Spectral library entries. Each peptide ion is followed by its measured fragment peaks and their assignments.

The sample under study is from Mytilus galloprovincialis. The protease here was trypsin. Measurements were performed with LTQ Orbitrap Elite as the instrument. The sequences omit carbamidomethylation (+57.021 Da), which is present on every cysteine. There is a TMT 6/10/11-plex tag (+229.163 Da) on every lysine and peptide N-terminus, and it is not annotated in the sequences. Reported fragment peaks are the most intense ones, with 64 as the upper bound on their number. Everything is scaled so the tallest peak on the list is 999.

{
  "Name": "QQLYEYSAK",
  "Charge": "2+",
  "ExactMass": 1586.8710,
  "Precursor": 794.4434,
  "MZ": [136.075, 160.070, 175.118, 188.159, 214.398, 230.170, 240.948, 251.248, 255.261, 258.771, 259.274, 303.450, 319.398, 330.234, 353.838, 358.228, 373.253, 373.826, 376.246, 376.272, 392.076, 392.914, 394.804, 398.665, 429.266, 432.691, 434.777, 458.290, 486.287, 487.504, 545.127, 571.376, 582.349, 590.940, 599.371, 603.808, 606.273, 616.307, 693.304, 697.404, 762.432, 826.444, 865.114, 891.470, 894.376, 917.812, 989.512, 1026.542, 1033.403, 1036.074, 1054.531, 1102.590, 1116.437, 1170.586, 1197.092, 1228.424, 1230.643, 1234.324, 1268.974, 1329.272, 1429.736, 1431.751, 1433.745, 1479.025],
  "intensity": [72, 59, 89, 85, 73, 655, 68, 828, 936, 57, 999, 78, 87, 167, 70, 355, 63, 57, 65, 117, 57, 59, 62, 58, 64, 78, 68, 112, 415, 65, 69, 78, 75, 64, 305, 75, 78, 66, 83, 195, 141, 131, 83, 315, 145, 79, 200, 113, 101, 102, 97, 194, 88, 100, 97, 112, 163, 100, 105, 106, 611, 141, 152, 109],
  "ann": ["imm(Y)", "", "", "", "", "intact tag", "", "", "", "", "", "", "", "a1", "", "b1", "", "", "", "y1", "", "", "", "", "", "", "", "a2", "b2", "", "", "a3", "b3-NH3", "", "b3", "", "", "", "", "y4", "b4", "y5", "", "b5", "", "", "y6", "a6", "", "", "b6", "y7", "", "", "", "", "y8", "", "", "", "", "", "", ""]
}
How sure: 99%